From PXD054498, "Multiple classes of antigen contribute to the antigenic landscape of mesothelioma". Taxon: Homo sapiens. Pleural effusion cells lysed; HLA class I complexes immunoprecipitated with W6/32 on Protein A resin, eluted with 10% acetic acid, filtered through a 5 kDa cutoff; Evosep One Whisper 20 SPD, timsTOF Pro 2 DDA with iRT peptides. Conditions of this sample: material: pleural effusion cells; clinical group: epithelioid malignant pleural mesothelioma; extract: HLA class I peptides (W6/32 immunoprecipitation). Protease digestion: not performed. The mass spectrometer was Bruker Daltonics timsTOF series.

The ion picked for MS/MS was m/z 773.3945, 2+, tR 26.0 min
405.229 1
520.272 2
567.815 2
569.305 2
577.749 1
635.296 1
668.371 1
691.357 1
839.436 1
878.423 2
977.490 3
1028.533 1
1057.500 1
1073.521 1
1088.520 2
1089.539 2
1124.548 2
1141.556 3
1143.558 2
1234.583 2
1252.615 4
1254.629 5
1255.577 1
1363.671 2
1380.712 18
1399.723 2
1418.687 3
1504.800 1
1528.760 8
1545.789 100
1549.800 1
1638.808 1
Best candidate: KYIDDKDVFQKF
Confidence: near certain, 99%
Modifications: none
Precursor mass error: -8.4 ppm
Share of listed intensity explained: 81%
Bond coverage: 9 of 11
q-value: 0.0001
Protein match: Cullin-2 (CUL2, Q13617)
Residues: 423-434
Observed mass: 1544.774 Da
Residues the ladder does not order: K1-Y2, K6-D7
Marked peaks: b4 = 520.272 | y4 = 569.305 | b5 = 635.296 | y5 = 668.371 | b7 = 878.423 | b8 = 977.490 | b9 = 1124.548 | y9 = 1141.556 | b10-H2O = 1234.583 | b10 = 1252.615 | y10 = 1254.629 | b11-NH3 = 1363.671 | b11 = 1380.712 | parent = 1545.789